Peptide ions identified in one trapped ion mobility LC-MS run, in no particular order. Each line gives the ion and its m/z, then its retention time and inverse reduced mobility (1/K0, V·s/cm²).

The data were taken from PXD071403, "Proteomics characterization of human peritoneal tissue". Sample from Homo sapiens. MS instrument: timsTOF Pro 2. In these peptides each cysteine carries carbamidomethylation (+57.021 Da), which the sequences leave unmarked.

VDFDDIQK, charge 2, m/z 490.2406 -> 1/K0 0.814, RT 28.4 min
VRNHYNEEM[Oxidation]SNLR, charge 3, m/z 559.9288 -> 1/K0 0.817, RT 5.6 min
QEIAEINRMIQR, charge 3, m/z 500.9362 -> 1/K0 0.801, RT 36.1 min
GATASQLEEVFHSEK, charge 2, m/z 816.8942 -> 1/K0 1.118, RT 41.9 min
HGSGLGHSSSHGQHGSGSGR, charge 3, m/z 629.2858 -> 1/K0 0.838, RT 1.4 min
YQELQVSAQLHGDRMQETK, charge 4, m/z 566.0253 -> 1/K0 0.827, RT 26.3 min
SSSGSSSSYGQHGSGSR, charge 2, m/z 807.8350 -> 1/K0 1.028, RT 2.2 min
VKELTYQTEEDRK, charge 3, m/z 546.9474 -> 1/K0 0.808, RT 8.1 min
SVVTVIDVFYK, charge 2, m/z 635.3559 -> 1/K0 0.918, RT 70.3 min
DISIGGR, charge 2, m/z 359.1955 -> 1/K0 0.729, RT 16.1 min
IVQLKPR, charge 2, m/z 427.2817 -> 1/K0 0.821, RT 7.2 min
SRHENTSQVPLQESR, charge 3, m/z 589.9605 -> 1/K0 0.790, RT 6.3 min
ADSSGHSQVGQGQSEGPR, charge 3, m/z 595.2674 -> 1/K0 0.766, RT 4.8 min
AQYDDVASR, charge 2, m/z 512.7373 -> 1/K0 0.825, RT 9.7 min
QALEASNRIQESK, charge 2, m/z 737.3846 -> 1/K0 1.023, RT 8.7 min
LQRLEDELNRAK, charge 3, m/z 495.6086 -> 1/K0 0.792, RT 20.0 min
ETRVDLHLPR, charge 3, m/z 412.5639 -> 1/K0 0.717, RT 23.2 min
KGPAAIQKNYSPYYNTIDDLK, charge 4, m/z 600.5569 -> 1/K0 0.870, RT 39.9 min
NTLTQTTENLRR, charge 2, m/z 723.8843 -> 1/K0 1.013, RT 19.2 min
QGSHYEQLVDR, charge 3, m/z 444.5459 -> 1/K0 0.764, RT 15.2 min
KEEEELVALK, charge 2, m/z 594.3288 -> 1/K0 0.909, RT 21.0 min
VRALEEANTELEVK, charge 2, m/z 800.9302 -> 1/K0 1.089, RT 28.1 min
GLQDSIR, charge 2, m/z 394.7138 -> 1/K0 0.760, RT 14.5 min
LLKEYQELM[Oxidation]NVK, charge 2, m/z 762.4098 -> 1/K0 1.035, RT 32.9 min
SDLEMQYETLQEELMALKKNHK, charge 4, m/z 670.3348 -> 1/K0 0.878, RT 64.7 min
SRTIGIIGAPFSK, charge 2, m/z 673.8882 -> 1/K0 0.984, RT 40.3 min
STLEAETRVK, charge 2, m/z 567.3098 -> 1/K0 0.906, RT 8.2 min
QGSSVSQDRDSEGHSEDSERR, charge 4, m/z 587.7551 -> 1/K0 0.807, RT 4.2 min
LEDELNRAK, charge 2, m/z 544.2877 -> 1/K0 0.874, RT 8.3 min
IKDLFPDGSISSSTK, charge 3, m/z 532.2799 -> 1/K0 0.759, RT 36.3 min
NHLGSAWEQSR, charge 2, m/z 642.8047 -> 1/K0 0.911, RT 13.0 min
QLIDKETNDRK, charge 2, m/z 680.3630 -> 1/K0 0.919, RT 4.8 min
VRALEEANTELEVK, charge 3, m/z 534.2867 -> 1/K0 0.845, RT 27.9 min
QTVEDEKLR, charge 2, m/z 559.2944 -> 1/K0 0.886, RT 6.5 min
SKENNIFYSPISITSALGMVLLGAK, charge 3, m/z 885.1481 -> 1/K0 0.994, RT 86.5 min
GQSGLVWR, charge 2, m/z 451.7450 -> 1/K0 0.777, RT 27.8 min
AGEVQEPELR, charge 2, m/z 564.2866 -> 1/K0 0.843, RT 17.9 min
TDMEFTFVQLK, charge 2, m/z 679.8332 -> 1/K0 0.961, RT 65.5 min
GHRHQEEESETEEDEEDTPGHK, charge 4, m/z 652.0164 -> 1/K0 0.854, RT 4.7 min
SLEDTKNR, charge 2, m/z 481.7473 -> 1/K0 0.817, RT 3.5 min
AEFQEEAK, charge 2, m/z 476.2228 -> 1/K0 0.822, RT 7.1 min
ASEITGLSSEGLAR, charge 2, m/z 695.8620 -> 1/K0 0.945, RT 35.2 min
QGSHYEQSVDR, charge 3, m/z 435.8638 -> 1/K0 0.739, RT 5.1 min
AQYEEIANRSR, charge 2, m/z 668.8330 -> 1/K0 0.956, RT 10.8 min
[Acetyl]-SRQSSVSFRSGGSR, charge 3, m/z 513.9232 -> 1/K0 0.796, RT 7.9 min
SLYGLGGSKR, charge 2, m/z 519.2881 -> 1/K0 0.897, RT 14.4 min
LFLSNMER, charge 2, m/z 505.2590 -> 1/K0 0.849, RT 40.2 min
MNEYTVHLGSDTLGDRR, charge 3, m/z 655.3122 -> 1/K0 0.917, RT 30.5 min
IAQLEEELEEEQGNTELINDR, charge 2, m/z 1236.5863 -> 1/K0 1.270, RT 61.0 min
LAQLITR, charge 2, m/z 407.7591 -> 1/K0 0.761, RT 20.9 min
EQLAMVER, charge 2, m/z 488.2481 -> 1/K0 0.821, RT 19.7 min
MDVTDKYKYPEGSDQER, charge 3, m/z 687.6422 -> 1/K0 0.865, RT 18.3 min
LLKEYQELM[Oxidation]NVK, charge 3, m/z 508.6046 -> 1/K0 0.803, RT 33.6 min
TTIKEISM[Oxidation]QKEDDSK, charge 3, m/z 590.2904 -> 1/K0 0.830, RT 7.8 min
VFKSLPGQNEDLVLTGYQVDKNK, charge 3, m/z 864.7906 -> 1/K0 1.093, RT 45.4 min
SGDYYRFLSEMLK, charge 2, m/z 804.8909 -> 1/K0 1.068, RT 71.0 min
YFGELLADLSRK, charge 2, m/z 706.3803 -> 1/K0 1.021, RT 65.3 min
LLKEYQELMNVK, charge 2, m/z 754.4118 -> 1/K0 1.054, RT 47.2 min
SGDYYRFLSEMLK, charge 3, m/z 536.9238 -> 1/K0 0.770, RT 71.0 min
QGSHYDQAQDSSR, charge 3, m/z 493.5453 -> 1/K0 0.745, RT 3.9 min
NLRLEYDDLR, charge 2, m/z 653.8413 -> 1/K0 0.962, RT 35.8 min
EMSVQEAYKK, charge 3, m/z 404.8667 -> 1/K0 0.733, RT 10.9 min
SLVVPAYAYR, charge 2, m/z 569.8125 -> 1/K0 0.863, RT 40.8 min
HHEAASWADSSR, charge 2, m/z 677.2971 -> 1/K0 0.942, RT 5.5 min
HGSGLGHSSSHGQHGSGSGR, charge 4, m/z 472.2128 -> 1/K0 0.735, RT 1.4 min